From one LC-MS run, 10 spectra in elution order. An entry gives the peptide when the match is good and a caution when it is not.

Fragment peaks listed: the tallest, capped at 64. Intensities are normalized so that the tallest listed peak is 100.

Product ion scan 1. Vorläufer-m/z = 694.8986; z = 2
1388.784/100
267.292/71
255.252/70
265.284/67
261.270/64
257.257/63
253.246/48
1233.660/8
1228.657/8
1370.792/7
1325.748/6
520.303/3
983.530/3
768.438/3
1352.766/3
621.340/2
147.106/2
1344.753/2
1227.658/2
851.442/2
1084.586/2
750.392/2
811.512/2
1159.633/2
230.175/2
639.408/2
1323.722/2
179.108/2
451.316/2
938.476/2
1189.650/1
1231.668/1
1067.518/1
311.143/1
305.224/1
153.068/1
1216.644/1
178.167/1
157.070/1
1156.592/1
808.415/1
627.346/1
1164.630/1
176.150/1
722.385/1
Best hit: [TMTpro]-TNTETSK[TMTpro]
Estimated confidence: very likely, 90%
Alternative assignments: nothing close
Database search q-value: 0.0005
What each peak is: 451.316 [y1] | 520.303 [b2] | 750.392 [b4] | 768.438 [y4] | 851.442 [b5] | 938.476 [b6] | 983.530 [y6] | 1388.784 [precursor]

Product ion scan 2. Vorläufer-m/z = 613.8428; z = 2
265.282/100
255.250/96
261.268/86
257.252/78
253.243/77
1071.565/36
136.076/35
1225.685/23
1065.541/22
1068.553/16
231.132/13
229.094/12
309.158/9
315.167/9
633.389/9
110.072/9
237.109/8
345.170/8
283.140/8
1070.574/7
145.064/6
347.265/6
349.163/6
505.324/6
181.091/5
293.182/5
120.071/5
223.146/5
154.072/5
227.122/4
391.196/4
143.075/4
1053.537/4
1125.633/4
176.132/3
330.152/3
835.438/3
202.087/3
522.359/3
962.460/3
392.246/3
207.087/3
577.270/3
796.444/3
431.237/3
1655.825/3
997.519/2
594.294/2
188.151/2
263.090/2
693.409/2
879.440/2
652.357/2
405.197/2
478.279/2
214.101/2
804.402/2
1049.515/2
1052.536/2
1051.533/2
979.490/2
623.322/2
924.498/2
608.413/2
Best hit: [TMTpro]-SLQYQQR
Estimated confidence: very likely, 90%
Alternative assignments: nothing close
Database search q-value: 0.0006; Source protein: Speckle targeted PIP5K1A-regulated poly(A) polymerase (Tut1, G3I070)
What each peak is: 136.076 [Imm-Y] | 392.246 [b1] | 431.237 [y3] | 505.324 [b2] | 577.270 [y4-NH3] | 594.294 [y4] | 633.389 [b3] | 796.444 [b4] | 835.438 [y6] | 924.498 [b5]

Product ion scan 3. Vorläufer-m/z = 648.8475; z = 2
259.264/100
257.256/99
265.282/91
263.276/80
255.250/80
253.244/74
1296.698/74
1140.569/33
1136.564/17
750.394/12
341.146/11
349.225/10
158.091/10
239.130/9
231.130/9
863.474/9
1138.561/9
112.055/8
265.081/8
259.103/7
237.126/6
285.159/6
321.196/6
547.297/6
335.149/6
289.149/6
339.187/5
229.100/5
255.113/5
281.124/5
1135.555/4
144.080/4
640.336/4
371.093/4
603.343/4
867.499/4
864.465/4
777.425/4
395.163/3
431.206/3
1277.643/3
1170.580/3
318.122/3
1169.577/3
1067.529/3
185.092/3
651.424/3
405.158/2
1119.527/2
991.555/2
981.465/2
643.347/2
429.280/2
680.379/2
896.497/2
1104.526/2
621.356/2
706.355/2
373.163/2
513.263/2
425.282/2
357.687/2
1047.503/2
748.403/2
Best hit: [TMTpro]-QSTELVC[Carbamidomethyl]R
Estimated confidence: very likely, 90%
Alternative assignments: nothing close
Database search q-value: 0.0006; Source protein: Conserved oligomeric Golgi complex subunit 6 (Cog6, G3I7P9)
What each peak is: 158.091 [y1-NH3] | 318.122 [y2-NH3] | 335.149 [y2] | 547.297 [y4] | 603.343 [b3-H2O] | 621.356 [b3] | 640.336 [precursor-NH3 2+] | 750.394 [b4] | 863.474 [b5]

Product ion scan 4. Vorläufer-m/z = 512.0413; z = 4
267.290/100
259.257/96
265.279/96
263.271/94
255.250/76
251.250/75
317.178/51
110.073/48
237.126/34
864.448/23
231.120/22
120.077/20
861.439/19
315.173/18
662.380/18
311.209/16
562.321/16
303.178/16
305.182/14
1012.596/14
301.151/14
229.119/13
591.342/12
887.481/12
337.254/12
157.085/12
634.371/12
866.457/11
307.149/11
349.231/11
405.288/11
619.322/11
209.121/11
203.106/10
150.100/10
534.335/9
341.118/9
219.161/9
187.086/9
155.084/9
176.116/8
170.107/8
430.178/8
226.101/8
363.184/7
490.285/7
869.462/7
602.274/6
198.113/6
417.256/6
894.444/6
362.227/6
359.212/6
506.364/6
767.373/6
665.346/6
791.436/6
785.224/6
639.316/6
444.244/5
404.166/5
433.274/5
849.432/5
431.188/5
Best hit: [TMTpro]-GATGASQALPPVEHHIR
Estimated confidence: very likely, 90%
Alternative assignments: nothing close
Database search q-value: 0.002
What each peak is: 110.073 [Imm-H] | 433.274 [b2] | 444.244 [y7 2+] | 562.321 [y4] | 591.342 [b4] | 662.380 [b5] | 887.481 [y7]

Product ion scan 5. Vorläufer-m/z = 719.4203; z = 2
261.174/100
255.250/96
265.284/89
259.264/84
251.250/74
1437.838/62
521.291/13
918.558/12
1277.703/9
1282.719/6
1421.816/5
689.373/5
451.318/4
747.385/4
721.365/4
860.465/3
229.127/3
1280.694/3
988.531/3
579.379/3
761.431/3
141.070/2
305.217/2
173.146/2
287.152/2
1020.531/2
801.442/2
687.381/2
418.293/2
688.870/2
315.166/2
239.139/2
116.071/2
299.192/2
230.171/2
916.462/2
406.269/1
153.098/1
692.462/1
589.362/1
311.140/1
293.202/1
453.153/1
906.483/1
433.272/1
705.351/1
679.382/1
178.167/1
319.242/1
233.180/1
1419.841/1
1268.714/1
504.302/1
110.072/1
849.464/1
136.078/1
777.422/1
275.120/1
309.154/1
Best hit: [TMTpro]-LGGGPDDAK[TMTpro]
Estimated confidence: very likely, 90%
Alternative assignments: nothing close
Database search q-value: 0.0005; Source protein: non-specific serine/threonine protein kinase (Akt3, G3HY42)
What each peak is: 418.293 [b1] | 451.318 [y1] | 589.362 [b4] | 801.442 [b6] | 849.464 [y5] | 906.483 [y6] | 916.462 [b7] | 1020.531 [y8]

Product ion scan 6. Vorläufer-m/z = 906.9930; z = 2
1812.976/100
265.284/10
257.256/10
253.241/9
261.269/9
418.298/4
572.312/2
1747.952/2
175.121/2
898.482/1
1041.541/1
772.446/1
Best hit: [TMTpro]-LPEQPGSLDQPATR
Estimated confidence: very likely, 90%
Alternative assignments: nothing close
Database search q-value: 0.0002
What each peak is: 175.121 [y1] | 418.298 [b1] | 572.312 [y5] | 772.446 [b4] | 898.482 [precursor-NH3 2+] | 1041.541 [y10] | 1812.976 [precursor]

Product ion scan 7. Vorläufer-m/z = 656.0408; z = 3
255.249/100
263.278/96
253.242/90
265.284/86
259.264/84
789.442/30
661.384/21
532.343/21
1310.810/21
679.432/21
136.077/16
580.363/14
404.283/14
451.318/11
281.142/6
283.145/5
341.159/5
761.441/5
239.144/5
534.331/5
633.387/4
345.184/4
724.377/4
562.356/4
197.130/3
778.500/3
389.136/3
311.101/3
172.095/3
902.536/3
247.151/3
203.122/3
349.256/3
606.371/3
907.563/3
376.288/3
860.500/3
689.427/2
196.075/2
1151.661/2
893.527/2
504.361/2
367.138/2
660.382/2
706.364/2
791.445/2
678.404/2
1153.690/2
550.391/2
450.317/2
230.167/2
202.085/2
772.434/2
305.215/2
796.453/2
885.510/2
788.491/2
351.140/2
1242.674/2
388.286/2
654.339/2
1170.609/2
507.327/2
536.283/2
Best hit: [TMTpro]-VQEQLGNDVVEK[TMTpro]
Estimated confidence: near certain, 99%
Alternative assignments: nothing close
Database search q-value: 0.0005; Source protein: Phosphomannomutase (Pmm2, G3GVN0)
What each peak is: 305.215 [tag ion] | 376.288 [a1] | 404.283 [b1] | 451.318 [y1] | 532.343 [b2] | 562.356 [y2-H2O] | 580.363 [y2] | 633.387 [a3] | 661.384 [b3] | 679.432 [y3] | 778.500 [y4] | 789.442 [b4] | 893.527 [y5] | 902.536 [b5] | 1170.609 [b8-H2O]

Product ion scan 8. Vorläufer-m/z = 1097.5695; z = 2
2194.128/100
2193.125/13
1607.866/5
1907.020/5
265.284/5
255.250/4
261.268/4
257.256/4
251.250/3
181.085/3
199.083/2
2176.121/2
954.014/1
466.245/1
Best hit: [Acetyl]-SSAPTTPPSVDK[TMTpro]VDGFSR
Estimated confidence: toss-up, 60%
Alternative assignments: nothing close
What each peak is: 466.245 [y4] | 954.014 [y15 2+] | 1607.866 [y12] | 1907.020 [y15] | 2194.128 [precursor]

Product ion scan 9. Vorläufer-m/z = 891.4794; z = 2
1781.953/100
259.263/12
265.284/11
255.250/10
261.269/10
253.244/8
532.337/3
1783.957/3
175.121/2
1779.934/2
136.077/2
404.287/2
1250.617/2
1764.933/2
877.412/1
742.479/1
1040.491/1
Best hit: [TMTpro]-VQPIYGGTNEIMR
Estimated confidence: very likely, 90%
Alternative assignments: nothing close
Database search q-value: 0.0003; Source protein: Long-chain specific acyl-CoA dehydrogenase, mitochondrial (Acadl, A0A061IJV6)
What each peak is: 136.077 [Imm-Y] | 175.121 [y1] | 404.287 [b1] | 532.337 [b2] | 742.479 [b4] | 877.412 [y8] | 1040.491 [y9] | 1250.617 [y11] | 1781.953 [precursor]

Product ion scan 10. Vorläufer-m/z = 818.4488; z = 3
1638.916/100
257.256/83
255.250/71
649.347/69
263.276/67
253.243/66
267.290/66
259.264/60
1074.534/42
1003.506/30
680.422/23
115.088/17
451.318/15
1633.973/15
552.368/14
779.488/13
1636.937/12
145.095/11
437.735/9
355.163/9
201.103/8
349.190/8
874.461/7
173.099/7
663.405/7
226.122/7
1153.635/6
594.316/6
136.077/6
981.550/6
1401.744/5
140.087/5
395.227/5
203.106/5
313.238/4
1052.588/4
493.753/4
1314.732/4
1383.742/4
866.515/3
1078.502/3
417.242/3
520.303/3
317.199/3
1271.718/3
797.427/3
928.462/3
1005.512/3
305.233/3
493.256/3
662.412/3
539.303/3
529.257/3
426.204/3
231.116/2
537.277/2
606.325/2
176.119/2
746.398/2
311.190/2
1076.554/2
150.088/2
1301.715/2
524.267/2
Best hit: [TMTpro]-SQEPQEALLTADSVQTK[TMTpro]
Estimated confidence: near certain, 99%
Alternative assignments: nothing close
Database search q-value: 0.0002; Source protein: Zinc finger protein 217 (Znf217, G3ICV2)
What each peak is: 355.163 [internal-QEP] | 451.318 [y1] | 520.303 [b2] | 552.368 [y2] | 649.347 [b3] | 662.412 [y3-H2O] | 663.405 [y3-NH3] | 680.422 [y3] | 746.398 [b4] | 779.488 [y4] | 866.515 [y5] | 874.461 [b5] | 981.550 [y6] | 1003.506 [b6] | 1052.588 [y7] | 1074.534 [b7] | 1153.635 [y8] | 1383.742 [b10-H2O] | 1401.744 [b10]

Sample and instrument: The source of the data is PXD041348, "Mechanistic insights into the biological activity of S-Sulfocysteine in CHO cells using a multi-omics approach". The sample comes from Cricetulus griseus. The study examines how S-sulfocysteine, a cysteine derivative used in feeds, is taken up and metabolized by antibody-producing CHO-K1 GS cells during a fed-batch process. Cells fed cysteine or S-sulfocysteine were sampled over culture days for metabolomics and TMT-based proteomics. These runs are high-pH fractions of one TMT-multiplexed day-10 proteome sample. The sample: run type: fraction series; strain: CHO-K1 GS; material: cells; extract: tryptic peptides, high pH reversed-phase fraction; fraction: fraction 2. Digest: trypsin. Analysis was carried out on timsTOF Pro.